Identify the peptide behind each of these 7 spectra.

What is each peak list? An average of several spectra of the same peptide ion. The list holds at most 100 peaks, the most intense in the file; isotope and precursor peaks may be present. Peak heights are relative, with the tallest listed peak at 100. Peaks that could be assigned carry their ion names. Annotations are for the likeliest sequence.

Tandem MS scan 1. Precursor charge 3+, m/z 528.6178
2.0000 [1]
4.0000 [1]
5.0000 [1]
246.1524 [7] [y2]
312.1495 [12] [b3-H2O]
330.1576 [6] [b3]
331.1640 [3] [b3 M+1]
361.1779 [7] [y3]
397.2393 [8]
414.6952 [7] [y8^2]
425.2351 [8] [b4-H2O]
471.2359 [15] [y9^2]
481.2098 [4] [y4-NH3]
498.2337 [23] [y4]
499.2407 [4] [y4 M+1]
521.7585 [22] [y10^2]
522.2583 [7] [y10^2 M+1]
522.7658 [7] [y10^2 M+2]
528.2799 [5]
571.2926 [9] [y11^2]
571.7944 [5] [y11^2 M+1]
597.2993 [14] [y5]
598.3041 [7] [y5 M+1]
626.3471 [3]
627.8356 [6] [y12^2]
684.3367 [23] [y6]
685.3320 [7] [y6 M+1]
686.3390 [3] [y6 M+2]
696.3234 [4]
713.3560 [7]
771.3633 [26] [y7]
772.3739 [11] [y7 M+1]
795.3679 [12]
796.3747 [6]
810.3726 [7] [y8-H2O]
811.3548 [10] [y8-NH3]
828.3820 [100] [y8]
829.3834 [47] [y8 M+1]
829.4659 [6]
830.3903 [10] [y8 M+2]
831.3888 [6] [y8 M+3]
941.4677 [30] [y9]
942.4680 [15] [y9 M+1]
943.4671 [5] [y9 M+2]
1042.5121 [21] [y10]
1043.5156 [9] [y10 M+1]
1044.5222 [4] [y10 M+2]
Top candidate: ESLLVTLGSSVHDAR 99%
Calculated mass: 1582.8315 Da; Stretches of unproven order: E1-L3, A14-R15

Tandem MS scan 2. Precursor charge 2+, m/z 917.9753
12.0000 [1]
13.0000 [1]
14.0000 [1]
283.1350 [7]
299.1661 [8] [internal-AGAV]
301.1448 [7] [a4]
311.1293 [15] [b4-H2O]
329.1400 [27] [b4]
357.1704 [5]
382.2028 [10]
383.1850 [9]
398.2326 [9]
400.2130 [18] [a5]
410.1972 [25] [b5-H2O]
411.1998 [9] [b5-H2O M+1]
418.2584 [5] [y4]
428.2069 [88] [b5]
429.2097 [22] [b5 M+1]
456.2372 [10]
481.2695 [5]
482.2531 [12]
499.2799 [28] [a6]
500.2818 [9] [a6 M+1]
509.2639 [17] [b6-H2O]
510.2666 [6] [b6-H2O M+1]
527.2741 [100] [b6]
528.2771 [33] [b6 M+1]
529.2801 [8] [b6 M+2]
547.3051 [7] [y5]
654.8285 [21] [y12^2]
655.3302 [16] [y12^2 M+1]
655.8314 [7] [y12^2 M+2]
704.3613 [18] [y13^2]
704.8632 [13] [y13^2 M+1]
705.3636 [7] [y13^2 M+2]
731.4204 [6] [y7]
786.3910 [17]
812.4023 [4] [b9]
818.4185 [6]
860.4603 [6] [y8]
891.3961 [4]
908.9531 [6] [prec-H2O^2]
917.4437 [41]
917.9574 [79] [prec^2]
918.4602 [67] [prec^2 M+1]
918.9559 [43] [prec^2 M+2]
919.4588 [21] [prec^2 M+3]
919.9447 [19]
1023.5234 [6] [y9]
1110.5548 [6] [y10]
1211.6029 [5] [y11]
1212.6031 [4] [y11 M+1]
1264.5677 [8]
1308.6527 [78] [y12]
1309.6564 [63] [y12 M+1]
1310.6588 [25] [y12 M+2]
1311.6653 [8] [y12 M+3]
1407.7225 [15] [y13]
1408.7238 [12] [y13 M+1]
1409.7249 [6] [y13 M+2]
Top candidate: EAGAVVPTSYEALESAIK 99%
Calculated mass: 1833.9360 Da; Stretches of unproven order: E1-A4, A12-L13, S15-K18

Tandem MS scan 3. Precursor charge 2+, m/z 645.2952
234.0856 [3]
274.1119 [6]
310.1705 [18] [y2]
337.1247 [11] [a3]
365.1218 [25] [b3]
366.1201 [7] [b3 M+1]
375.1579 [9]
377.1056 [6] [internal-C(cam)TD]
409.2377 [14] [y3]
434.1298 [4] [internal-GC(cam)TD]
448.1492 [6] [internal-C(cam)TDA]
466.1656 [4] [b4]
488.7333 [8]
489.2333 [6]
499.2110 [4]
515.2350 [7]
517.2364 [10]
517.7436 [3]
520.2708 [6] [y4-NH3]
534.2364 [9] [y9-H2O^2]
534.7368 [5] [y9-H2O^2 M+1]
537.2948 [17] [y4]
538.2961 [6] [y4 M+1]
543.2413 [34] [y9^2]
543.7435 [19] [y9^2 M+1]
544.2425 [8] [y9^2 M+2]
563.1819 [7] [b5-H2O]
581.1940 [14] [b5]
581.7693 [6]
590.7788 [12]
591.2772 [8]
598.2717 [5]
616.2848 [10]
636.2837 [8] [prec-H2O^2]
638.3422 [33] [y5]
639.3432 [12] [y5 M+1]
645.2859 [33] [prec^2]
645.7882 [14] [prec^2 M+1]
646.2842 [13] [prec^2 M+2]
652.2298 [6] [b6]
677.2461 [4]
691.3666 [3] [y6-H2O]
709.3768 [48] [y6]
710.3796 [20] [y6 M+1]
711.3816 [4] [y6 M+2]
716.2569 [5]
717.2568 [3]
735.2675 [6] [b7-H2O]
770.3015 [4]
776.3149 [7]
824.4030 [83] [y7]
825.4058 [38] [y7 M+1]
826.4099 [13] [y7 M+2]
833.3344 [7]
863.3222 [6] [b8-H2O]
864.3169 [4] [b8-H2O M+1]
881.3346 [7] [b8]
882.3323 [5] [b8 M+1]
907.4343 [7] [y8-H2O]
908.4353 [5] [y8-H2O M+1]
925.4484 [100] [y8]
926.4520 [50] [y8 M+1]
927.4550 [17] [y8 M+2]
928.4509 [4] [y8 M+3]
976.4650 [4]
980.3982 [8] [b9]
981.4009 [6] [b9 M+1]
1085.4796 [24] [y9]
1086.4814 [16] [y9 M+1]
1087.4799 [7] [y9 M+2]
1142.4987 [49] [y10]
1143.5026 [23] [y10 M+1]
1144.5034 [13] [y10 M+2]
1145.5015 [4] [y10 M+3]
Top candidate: FGC(cam)TDATQVYK 99%
Calculated mass: 1288.5758 Da; Stretches of unproven order: Y10-K11

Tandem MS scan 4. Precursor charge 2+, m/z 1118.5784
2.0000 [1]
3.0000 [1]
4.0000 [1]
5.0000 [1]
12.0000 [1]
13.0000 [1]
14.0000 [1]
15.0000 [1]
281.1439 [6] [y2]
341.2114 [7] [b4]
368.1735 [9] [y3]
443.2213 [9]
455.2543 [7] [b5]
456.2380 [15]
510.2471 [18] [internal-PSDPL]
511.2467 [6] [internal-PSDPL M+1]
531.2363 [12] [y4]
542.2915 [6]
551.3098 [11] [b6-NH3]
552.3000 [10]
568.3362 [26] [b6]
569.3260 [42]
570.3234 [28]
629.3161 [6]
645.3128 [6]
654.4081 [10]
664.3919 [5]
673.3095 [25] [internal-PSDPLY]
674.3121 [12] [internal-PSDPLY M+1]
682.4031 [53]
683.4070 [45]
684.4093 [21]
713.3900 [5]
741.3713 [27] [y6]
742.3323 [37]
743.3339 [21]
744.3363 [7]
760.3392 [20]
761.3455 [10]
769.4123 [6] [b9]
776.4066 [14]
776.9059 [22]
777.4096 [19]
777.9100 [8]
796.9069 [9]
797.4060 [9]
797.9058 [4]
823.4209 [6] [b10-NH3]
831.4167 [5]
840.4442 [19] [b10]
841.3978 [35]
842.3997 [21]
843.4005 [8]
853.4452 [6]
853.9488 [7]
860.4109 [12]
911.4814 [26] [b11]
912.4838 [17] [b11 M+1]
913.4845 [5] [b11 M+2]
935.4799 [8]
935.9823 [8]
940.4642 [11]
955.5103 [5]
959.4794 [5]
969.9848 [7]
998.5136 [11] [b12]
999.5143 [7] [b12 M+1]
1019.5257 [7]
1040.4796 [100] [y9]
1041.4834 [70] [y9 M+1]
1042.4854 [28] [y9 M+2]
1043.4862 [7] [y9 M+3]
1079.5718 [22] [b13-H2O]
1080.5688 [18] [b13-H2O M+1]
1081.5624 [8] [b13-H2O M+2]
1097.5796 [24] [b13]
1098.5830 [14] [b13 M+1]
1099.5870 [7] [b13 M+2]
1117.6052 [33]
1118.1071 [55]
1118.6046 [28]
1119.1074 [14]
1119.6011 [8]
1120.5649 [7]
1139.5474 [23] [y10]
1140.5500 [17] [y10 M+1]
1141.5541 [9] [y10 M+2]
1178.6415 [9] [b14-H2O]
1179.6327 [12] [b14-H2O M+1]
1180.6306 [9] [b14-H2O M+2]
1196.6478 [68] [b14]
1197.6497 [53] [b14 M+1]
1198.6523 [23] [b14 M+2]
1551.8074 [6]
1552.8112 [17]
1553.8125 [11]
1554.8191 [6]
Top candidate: GAIVNIGSGAASVVPSDPLYSVY 99%
Calculated mass: 2235.1423 Da; Stretches of unproven order: G1-V4, G7-G9, P15-D17, P18-L19, V22-Y23

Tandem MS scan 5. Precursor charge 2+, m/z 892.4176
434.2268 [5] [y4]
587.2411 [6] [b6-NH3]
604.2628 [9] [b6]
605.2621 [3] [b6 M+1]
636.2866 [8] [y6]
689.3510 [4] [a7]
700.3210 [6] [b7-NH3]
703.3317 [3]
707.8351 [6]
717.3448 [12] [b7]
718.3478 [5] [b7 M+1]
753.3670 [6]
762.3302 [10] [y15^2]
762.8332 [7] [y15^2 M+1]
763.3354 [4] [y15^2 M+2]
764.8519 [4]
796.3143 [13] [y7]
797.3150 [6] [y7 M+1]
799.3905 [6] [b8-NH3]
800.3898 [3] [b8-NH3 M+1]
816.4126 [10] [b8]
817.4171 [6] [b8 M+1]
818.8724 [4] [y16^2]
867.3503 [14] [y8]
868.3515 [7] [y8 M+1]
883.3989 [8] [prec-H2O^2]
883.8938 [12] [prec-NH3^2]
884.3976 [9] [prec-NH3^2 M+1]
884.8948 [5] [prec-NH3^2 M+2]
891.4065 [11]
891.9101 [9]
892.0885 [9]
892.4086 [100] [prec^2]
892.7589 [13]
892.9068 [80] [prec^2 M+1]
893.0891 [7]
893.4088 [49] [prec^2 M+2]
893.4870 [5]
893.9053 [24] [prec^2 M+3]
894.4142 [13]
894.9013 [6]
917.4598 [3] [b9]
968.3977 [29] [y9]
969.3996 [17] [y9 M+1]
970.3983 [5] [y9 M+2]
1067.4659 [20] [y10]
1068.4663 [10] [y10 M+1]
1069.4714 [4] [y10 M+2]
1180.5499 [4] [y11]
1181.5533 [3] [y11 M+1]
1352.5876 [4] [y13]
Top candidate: FLGNGDIVTAC(cam)SDGTTR 99%
Calculated mass: 1782.8207 Da; Stretches of unproven order: G3-N4, G5-D6, S12-D13, G14-R17

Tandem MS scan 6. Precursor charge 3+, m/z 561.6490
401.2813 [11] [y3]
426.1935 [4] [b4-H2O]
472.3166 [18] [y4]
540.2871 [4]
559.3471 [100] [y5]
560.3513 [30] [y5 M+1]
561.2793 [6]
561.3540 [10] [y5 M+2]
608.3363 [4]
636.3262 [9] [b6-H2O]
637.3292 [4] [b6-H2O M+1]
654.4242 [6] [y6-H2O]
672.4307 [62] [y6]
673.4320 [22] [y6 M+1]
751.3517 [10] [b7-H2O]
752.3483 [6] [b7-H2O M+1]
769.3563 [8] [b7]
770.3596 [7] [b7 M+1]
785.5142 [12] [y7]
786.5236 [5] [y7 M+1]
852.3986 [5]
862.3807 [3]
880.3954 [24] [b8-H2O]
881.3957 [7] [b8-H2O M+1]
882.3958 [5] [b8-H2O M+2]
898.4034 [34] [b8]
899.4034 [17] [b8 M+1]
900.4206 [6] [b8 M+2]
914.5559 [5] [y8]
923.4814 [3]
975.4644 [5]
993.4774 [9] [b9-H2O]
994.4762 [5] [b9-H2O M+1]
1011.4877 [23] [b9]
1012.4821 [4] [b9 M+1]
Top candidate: EADKPIDELLSALLR 90%
Calculated mass: 1681.9251 Da; Stretches of unproven order: E1-D7, L13-R15

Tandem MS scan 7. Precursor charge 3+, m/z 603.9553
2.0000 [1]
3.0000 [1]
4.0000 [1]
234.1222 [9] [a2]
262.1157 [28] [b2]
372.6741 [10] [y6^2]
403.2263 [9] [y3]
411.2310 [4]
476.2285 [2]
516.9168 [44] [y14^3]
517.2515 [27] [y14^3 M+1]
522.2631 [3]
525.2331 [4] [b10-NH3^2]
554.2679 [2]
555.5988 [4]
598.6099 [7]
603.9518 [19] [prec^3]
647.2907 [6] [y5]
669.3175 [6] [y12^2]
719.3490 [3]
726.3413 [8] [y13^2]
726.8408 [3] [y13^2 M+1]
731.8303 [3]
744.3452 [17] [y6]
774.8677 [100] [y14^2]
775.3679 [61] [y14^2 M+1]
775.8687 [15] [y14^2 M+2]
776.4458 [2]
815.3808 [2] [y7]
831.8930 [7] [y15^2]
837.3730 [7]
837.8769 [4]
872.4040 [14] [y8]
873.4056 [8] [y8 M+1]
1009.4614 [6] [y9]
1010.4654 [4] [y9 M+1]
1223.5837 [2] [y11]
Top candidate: FNPNNLTHGAPEDEVR 99%
Calculated mass: 1808.8442 Da; Stretches of unproven order: L6-T7, E12-D13, E14-R16

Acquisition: Origin (species): Zea mays. Fragmented using CID.